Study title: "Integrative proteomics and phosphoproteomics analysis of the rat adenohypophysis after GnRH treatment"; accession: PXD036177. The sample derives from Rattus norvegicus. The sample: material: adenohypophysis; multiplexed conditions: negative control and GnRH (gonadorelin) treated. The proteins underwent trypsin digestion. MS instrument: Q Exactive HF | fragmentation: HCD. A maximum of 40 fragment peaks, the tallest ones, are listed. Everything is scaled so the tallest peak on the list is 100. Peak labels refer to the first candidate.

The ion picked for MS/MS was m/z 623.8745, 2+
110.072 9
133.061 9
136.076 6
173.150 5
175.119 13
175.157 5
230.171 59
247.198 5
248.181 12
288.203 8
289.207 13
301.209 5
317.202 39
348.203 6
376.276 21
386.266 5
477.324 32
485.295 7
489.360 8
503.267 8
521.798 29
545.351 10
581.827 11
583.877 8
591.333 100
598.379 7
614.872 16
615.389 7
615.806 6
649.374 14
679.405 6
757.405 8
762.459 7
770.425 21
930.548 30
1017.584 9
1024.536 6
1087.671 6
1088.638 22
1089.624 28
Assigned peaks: 230.171 intact tag | 289.207 a1 | 317.202 b1 | 376.276 y1 | 386.266 a2 | 477.324 y2 | 485.295 b3 | 598.379 b4 | 614.872 precursor-H2O^2+ | 649.374 y4 | 762.459 y5 | 770.425 b6 | 930.548 y7
Sequences that fit:
1. (tmt)-SPALGDTK(tmt): almost certain, 99%
Formula: C49[13C]8H97N11[15N]2O17
Monoisotopic mass: 1245.7334 Da
Bonds covered: 5 of 7
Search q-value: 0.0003
Source protein: DNA mismatch repair protein (Msh6, D4A0U9)
Protein positions: 87-94
Neutral mass: 1245.734 Da
Order not fixed by the main ion series: P2-A3, G5-D6